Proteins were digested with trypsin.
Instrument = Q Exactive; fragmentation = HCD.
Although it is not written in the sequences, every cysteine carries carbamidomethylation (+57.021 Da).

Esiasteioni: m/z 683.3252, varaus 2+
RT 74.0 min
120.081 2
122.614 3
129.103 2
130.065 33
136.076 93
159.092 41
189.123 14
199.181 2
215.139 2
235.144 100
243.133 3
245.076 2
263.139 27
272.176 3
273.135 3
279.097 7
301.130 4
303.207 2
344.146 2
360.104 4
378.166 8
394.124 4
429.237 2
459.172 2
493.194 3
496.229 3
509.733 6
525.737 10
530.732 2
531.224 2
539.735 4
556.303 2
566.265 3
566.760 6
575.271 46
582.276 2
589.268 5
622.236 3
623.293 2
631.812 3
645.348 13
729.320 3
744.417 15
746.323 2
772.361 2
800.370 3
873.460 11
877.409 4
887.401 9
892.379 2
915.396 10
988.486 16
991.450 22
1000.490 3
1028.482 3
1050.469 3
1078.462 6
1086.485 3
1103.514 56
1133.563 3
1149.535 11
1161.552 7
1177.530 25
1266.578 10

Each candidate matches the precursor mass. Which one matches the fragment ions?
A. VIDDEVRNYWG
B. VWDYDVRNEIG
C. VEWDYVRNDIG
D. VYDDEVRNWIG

Candidate D.

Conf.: high
Peak identities:
235.144 a_2
136.076 immonium Y
1103.514 y_9
159.092 immonium W
263.139 b_2
1177.530 b_9
991.450 b_8
988.486 y_8
744.417 y_6
189.123 y_2
645.348 y_5
1149.535 a_9
873.460 y_7
1266.578 y_10
378.166 b_3
279.097 internal YD
589.268 b_9 2+
394.124 internal YDD
877.409 b_7
360.104 internal DDE
301.130 internal NW
1086.485 y_9-NH3
273.135 internal NW-CO
622.236 b_5
493.194 b_4
496.229 b_8 2+
344.146 internal DEV
245.076 internal DE
459.172 internal DDEV
556.303 internal VRNW